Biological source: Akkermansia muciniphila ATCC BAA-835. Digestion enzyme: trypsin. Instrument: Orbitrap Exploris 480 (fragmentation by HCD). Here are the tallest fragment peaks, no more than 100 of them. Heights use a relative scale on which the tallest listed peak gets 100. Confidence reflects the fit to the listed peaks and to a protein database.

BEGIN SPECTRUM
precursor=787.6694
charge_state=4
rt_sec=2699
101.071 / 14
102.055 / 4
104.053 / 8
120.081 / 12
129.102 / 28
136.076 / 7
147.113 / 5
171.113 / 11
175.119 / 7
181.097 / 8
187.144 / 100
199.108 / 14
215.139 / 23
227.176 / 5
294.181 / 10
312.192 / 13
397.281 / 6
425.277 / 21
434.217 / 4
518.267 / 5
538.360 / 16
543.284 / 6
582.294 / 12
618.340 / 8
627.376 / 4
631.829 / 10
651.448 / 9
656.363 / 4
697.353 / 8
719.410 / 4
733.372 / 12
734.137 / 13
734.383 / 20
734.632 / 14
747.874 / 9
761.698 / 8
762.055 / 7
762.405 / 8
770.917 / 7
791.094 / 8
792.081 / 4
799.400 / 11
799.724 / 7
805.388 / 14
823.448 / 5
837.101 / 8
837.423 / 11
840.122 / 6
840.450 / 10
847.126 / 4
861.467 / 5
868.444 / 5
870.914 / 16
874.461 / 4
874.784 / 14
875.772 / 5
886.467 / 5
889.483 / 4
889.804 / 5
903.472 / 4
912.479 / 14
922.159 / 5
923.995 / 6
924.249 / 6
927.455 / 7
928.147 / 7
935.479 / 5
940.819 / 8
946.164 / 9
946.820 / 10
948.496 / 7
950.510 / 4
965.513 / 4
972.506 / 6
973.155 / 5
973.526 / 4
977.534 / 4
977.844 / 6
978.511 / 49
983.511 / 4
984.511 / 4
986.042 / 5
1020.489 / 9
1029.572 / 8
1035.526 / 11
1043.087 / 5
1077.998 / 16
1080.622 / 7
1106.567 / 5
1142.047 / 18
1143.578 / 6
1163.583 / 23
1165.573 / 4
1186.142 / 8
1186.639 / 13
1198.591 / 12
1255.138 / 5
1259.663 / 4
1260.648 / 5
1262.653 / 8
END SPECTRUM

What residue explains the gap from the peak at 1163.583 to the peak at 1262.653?
The interval measures 99.070 and matches valine (V), residue mass 99.068.

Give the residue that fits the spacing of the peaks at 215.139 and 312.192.
The interval measures 97.053 and matches proline (P), residue mass 97.053.

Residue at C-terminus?
That is arginine (R).

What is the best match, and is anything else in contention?
TIPTLLIIKDGEIMDTMVGASSKDAIMQR - almost certain

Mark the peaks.
101.071: immonium Q
102.055: immonium E
104.053: immonium M
171.113: internal-PT-CO
175.119: y1
181.097: internal-PT-H2O
187.144: a2
199.108: internal-PT
215.139: b2
227.176: internal-LL
294.181: b3-H2O
312.192: b3
425.277: internal-IPTL
434.217: y3
518.267: y9^2
538.360: internal-PTLLI
582.294: y11^2
618.340: y5
631.829: y12^2
651.448: internal-PTLLII
697.353: y13^2
733.372: y6
734.137: y27^4
734.383: y27^4 isotope
734.632: y27^4 2nd isotope
747.874: y14^2
761.698: y21^3
762.405: y28^4
799.400: y22^3
805.388: y15^2
837.101: y23^3
861.467: y7
870.914: y16^2
874.784: y24^3
912.479: y25^3
927.455: y17^2
946.164: y26^3
948.496: y8
978.511: y27^3
1020.489: y19^2
1035.526: y9
1077.998: y20^2
1106.567: y10
1142.047: y21^2
1163.583: y11
1198.591: y22^2
1255.138: y23^2
1262.653: y12